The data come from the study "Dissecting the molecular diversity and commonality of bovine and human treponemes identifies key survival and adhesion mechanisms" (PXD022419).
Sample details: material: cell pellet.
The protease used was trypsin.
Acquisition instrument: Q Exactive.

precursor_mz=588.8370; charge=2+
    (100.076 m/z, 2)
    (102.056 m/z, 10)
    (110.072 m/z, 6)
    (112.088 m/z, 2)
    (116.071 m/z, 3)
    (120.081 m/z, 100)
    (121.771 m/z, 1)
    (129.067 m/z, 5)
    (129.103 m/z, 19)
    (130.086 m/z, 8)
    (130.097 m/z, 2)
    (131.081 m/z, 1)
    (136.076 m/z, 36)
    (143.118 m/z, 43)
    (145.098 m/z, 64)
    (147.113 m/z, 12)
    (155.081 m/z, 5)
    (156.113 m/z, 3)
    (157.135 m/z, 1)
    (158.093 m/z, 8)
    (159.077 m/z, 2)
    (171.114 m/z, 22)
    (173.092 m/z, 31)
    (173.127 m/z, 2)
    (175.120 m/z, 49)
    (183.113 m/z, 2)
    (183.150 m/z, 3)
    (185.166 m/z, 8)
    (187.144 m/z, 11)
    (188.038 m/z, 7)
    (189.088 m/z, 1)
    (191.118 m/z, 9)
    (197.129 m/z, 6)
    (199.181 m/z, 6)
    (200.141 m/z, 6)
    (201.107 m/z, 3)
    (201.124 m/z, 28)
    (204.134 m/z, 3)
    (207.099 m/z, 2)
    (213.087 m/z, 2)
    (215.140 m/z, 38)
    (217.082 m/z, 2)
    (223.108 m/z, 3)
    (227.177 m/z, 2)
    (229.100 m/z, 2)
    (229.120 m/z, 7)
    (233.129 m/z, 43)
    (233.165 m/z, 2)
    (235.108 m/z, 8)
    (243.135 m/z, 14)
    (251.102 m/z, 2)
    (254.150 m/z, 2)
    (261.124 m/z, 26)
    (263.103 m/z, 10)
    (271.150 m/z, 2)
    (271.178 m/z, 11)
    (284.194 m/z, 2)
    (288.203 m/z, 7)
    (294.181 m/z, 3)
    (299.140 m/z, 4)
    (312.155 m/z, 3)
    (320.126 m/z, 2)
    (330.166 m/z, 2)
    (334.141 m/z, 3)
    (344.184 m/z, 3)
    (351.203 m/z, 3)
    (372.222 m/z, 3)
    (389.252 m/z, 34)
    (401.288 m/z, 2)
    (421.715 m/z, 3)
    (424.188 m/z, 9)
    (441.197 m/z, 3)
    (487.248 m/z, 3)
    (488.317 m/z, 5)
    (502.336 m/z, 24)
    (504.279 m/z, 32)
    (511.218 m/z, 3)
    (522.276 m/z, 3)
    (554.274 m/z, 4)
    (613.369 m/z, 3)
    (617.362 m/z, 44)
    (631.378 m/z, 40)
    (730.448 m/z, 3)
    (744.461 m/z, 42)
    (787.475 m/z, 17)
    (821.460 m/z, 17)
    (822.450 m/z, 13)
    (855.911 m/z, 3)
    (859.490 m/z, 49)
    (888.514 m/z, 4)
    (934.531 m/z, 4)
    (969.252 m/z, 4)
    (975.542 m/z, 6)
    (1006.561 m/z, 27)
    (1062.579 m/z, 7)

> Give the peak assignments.
ion	m/z
y1+ +R	175.120
y2+ +L	288.203
y3+ +L	401.288
y4+ +S	488.317
y5+ +E	617.362
y7+ +GF	821.460
y8+ +I	934.531
b2+ +EL	243.135
y1-NH3+	158.093
y2-NH3+	271.178
a1+	102.056
a2+	215.140
int ESL-H2O	312.155
int ESL	330.166
int GFE	334.141
immonium R-NH3	112.088
immonium F	120.081

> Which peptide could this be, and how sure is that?
1. ELIGFESLLR, 0.99
Apparently also in the isolation window: TAFDIETLLR, charge 2, m/z 589.83; its peaks: b2+ 173.092, y4+ 502.336, y5+ 631.378, y6+ 744.461, y7+ 859.490, y8+ 1006.561